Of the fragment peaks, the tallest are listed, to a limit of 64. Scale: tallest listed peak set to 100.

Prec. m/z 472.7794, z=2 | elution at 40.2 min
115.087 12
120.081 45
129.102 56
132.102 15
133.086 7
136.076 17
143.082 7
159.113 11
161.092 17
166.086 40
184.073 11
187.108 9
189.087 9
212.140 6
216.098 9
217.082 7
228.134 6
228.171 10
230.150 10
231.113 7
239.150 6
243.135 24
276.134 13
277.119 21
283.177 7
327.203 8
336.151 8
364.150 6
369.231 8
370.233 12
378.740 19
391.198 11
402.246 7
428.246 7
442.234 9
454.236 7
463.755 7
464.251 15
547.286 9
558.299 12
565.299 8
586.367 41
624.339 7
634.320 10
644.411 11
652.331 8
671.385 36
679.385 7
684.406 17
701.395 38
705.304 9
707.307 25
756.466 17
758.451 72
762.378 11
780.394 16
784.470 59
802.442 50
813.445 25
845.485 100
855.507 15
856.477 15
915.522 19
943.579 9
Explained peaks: [(161.092, "y2 +AA"), (644.411, "y6"), (758.451, "y7 +N"), (845.485, "y8 +S"), (187.108, "b2 +VS"), (558.299, "b5 +NTR"), (671.385, "b6 +L"), (784.470, "b7 +I"), (855.507, "b8 +A"), (143.082, "y2-18"), (159.113, "a2")]
Proposed sequence: VSNTRLIAA
Estimated confidence: confident
Other possibilities: none in contention
Modified residues: none
Formula: C40H73N13O13
Precursor error: -0.9 ppm
Share of listed intensity explained: 30%
Source protein: Cyclin-C (CCNC, P24863)
Protein positions: 103-111
Protein's organism: Homo sapiens
Stretches of unproven order: T4-R5
Probable co-eluting peptide: TKAYTSQF, charge 2, m/z 473.24; its peaks: y1 166.086, b2 230.150, b4 464.251, b5 565.299, b6 652.331, b7 780.394

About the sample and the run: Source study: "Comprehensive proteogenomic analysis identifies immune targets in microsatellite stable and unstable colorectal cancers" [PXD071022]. Sample: Homo sapiens. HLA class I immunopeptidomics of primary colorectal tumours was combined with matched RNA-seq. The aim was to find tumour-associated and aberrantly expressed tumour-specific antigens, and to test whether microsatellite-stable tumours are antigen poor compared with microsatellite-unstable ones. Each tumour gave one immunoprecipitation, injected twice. Sample details: material: primary tumor tissue (colon); clinical group: colorectal adenocarcinoma; extract: HLA class I peptides (W6/32 immunoprecipitation). Note that the peptides were measured with no protease digestion. The measurements were made on Orbitrap Ascend.